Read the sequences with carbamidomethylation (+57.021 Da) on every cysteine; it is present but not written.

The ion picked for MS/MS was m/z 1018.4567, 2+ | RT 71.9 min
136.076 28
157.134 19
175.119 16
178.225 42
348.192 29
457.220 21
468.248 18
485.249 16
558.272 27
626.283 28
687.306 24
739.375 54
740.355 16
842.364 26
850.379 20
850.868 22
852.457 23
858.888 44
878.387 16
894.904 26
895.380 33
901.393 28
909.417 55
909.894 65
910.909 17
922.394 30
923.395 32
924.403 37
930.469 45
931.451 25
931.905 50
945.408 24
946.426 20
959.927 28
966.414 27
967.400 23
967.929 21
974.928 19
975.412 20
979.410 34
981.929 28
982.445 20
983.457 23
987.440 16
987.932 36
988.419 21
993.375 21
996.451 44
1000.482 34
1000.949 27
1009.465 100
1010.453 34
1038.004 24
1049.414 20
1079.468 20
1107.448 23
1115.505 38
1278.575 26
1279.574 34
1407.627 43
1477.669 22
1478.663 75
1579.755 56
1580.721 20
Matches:
  AFTHTAQ[+0.9840]YDEAISDYFR | confident, 98%
PTMs: deamidation on Q7
Calculated monoisotopic mass: 2034.8959 Da
Precursor mass error: +1.4 ppm
Share of listed intensity explained: 35%
Cleavages seen: 11 of 16
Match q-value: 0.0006
From protein: Bifunctional purine biosynthesis protein ATIC (Atic, Q9CWJ9)
Order not shown by the fragments: A1-F2, E10-I12, S13-D14, Y15-F16
Fragment annotation: 1009.465 = prec-H2O²⁺; 1478.663 = y12; 909.417 = y15²⁺; 858.888 = y14²⁺; 1407.627 = y11; 1115.505 = y9; 1000.482 = y8; 1279.574 = y10 13C; 922.394 = b16-H2O²⁺; 136.076 = imm. Y; 558.272 = b5; 1278.575 = y10; 687.306 = y5; 983.457 = y8-NH3; 457.220 = b4; 850.379 = y14-NH3²⁺; 982.445 = y8-H2O; 485.249 = y3; 175.119 = y1; 740.355 = b7-H2O

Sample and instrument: Derived from Mus musculus. Digestion was done with trypsin. Spectra from Orbitrap Fusion Lumos, fragmentation method HCD.